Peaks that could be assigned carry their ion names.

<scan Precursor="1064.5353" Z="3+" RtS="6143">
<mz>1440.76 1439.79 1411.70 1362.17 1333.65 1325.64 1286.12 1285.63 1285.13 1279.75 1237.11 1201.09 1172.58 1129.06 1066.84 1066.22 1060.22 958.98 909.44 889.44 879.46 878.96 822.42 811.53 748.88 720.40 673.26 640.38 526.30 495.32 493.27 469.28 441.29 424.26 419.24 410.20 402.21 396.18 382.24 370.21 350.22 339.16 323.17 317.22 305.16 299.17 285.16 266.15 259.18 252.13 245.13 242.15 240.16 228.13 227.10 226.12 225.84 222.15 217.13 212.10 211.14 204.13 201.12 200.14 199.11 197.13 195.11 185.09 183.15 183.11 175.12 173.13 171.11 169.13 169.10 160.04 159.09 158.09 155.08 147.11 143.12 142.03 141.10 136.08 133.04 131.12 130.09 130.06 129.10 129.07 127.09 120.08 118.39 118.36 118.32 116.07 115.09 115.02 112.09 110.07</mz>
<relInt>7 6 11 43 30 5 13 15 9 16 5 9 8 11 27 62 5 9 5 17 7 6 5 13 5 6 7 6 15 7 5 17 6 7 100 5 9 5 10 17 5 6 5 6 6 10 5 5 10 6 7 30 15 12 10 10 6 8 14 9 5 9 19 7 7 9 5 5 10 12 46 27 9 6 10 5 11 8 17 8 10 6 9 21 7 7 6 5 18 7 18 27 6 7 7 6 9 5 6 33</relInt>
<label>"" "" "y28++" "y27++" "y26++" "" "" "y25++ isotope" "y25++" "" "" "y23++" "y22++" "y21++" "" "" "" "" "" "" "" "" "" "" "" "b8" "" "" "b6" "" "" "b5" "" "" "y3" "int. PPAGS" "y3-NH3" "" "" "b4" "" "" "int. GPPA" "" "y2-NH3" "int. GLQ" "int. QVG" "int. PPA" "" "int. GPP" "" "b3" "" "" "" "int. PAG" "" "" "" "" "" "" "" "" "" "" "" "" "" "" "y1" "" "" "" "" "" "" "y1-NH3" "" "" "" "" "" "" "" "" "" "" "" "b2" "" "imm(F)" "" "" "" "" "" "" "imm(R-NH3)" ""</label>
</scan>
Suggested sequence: AGLQVGPPAGSPFGAAAPLRPGMPPTMMDPFR
P(correct): 90%
Mods: none; Molecular formula: C143H223N39O38S3; Calculated mass: 3190.5878 Da; Bonds covered: 12 of 31; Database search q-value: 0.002; Protein match: SWI/SNF-related matrix-associated actin-dependent regulator of chromatin subfamily D member 2 (SMARCD2, Q92925); Protein positions: 85-116; Peptide ends: one end was not made by the enzyme; Residues whose order the peaks leave open: A1-G2, P12-D29, P30-F31

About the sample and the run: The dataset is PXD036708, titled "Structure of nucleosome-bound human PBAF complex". The sample originates from Homo sapiens. Sample details: strain: Expi293F; material: purified recombinant PBAF complex bound to acetylated nucleosome; treatment: DSS cross-linking with ADP-BeF3. Peptides were generated by digestion with trypsin. The measurements used Q Exactive as the mass spectrometer and HCD for fragmentation.